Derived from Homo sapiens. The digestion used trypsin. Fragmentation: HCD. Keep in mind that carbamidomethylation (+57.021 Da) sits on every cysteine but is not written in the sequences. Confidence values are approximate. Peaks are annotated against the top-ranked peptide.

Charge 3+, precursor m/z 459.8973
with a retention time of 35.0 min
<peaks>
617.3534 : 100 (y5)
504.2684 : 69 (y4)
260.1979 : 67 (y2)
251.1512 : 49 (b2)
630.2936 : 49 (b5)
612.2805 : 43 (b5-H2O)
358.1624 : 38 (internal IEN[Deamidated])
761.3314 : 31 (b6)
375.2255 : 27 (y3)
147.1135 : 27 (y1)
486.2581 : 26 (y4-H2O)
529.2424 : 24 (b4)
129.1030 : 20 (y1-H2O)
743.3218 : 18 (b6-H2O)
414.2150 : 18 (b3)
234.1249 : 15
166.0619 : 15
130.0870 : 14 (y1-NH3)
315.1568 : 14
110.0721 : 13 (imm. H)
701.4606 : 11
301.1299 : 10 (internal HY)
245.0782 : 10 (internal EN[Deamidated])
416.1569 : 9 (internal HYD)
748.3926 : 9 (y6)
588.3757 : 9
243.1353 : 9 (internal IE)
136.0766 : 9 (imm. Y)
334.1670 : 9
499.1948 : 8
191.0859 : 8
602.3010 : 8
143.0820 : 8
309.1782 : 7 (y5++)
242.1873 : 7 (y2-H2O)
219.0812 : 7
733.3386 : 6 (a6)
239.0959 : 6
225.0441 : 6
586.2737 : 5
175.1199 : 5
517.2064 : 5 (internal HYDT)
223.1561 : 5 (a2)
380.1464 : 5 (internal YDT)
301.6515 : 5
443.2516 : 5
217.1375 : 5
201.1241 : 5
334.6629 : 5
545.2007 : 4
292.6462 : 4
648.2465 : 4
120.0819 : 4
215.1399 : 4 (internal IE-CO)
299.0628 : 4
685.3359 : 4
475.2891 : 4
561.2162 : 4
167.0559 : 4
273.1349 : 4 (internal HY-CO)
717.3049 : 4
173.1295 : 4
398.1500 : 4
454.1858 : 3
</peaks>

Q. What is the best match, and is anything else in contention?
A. IHYDTMIEN[Deamidated]LK
Conf.: high
Competing matches: -